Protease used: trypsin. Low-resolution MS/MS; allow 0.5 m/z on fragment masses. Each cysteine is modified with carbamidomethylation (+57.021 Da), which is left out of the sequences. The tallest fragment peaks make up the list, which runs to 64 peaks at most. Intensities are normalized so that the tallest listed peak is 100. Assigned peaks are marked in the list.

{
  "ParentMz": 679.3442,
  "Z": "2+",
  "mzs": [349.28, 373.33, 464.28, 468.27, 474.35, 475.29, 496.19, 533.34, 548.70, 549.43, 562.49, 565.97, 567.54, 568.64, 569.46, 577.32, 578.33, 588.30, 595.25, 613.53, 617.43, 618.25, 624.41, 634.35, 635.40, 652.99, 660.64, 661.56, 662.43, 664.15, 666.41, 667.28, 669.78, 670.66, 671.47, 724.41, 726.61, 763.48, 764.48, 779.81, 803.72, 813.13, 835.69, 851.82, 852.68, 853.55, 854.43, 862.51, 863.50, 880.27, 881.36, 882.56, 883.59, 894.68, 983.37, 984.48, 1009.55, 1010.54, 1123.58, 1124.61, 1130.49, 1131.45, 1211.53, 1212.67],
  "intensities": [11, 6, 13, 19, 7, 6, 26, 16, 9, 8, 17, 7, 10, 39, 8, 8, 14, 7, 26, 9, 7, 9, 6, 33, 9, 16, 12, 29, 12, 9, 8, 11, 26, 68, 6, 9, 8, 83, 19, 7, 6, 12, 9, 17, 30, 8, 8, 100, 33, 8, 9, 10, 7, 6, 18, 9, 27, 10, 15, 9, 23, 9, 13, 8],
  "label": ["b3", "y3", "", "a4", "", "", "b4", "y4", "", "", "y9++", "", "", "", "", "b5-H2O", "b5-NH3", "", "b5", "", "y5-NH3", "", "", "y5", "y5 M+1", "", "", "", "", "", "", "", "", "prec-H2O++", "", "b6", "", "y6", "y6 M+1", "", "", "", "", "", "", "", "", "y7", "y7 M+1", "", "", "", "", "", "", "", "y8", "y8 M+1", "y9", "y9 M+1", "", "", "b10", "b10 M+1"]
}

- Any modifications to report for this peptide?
  Negative.

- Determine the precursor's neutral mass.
  Subtract 1.00728 from the m/z and multiply the result by 2: 1356.674 Da.

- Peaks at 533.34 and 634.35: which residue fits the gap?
  The residue mass of threonine (T) is 101.05, which matches the gap of 101.01.

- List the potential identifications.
  1) FSNFVETCLLK (99%)

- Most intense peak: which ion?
  The signal at m/z 862.51 is annotated y7: the last 7 residues (VETCLLK), charge 1+.

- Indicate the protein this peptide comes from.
  non-specific serine/threonine protein kinase (A0A8W8ILE9), residues 260 to 270; the same sequence is also encoded elsewhere (other genes: 3).

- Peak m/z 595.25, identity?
  Peak at m/z 595.25, assigned b5: the first 5 residues (FSNFV), charge 1+.